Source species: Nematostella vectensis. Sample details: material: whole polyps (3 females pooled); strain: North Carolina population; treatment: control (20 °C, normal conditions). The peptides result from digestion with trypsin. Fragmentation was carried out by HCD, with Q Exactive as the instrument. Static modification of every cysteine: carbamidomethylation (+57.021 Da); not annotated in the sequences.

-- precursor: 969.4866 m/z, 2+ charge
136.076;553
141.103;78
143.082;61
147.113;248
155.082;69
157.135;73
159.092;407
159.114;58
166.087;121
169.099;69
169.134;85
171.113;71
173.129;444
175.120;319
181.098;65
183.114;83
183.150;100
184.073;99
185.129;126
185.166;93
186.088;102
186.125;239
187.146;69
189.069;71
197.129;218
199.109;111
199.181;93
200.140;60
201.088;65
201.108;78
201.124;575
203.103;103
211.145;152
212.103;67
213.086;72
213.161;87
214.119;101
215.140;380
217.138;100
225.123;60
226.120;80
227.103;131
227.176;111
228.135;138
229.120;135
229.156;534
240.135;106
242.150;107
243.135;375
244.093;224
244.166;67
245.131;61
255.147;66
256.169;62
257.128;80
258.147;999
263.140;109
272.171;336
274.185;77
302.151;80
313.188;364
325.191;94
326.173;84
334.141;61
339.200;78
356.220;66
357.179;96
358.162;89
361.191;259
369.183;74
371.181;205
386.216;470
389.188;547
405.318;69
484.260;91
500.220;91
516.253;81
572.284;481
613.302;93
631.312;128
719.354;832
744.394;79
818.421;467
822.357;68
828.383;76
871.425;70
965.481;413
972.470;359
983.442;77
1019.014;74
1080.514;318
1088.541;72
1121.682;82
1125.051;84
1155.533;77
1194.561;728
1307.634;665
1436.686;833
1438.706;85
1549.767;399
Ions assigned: 175.12 = y1 +R, 272.17 = y2 +P, 386.22 = y3 +N, 572.28 = y5 +GE, 719.35 = y6 +F, 818.42 = y7 +V, 965.48 = y8 +F, 1080.51 = y9 +D, 1194.56 = y10 +N, 1307.63 = y11 +L, 1436.69 = y12 +E, 1549.77 = y13 +I, 201.12 = b2 +SL, 258.15 = b3 +G, 389.19 = b4 +M, 631.31 = b6 +IE, 744.39 = b7 +L, 255.15 = y2-NH3, 369.18 = y3-NH3, 183.11 = b2-H2O, 240.14 = b3-H2O, 371.18 = b4-H2O, 484.26 = b5-H2O, 613.30 = b6-H2O, 173.13 = a2, 361.19 = a4, 171.11 = int LG, 189.07 = int GM, 200.14 = int LN-CO, 212.10 = int NP, 215.14 = int IE-CO, 217.14 = int MI-CO, 225.12 = int IE-H2O, 228.14 = int LN, 243.14 = int IE, 244.09 = int EN, 245.13 = int MI, 334.14 = int FGE, 356.22 = int IEL, 357.18 = int ELN
Putative peptide: SLGMIELNDFVFGENPR
Estimated probability: 0.99
Alternative assignments: none close
Elemental formula: C86H132N22O27S
Matched intensity: 61%
Cleavages seen: 14 of 16
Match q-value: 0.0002
Organism: Nematostella vectensis
Measured neutral mass: 1936.959 Da
Residues the ladder does not order: S1-L2, G13-E14